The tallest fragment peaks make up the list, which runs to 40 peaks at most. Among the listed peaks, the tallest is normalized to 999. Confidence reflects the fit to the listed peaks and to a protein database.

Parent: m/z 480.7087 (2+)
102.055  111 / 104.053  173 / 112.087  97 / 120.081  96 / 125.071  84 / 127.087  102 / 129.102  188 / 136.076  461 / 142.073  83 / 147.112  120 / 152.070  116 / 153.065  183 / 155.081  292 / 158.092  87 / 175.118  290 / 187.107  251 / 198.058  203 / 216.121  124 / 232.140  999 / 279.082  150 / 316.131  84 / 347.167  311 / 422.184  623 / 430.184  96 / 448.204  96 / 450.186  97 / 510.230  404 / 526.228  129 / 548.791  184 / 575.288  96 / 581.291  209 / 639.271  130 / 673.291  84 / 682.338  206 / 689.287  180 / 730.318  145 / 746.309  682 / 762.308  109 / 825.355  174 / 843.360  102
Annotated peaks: 147.112 y1 +K, 581.291 y5, 682.338 y6 +T, 279.082 b2 +M(+15.99)M, 129.102 y1-18, 316.131 b3-64, 104.053 Imm-M, 136.076 Imm-Y
Suggested sequence: M(+15.99)MTPYSSK - 0.45; or MM(+15.99)TPYSSK - 0.45
Too few site-determining ions to place the modification firmly.

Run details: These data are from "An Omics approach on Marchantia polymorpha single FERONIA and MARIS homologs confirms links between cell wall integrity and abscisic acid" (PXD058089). The analysed material came from Marchantia polymorpha. Conditions of this sample: run type: fraction series; material: thallus with rhizoids; pooled conditions: Tak-1, Tak-2, Mpfer-1, Mpmri-1; extract: strong cation exchange fractionation; fraction: SCX fraction 6. Proteins were subjected to digestion with trypsin. Instrument: Q Exactive Plus, HCD.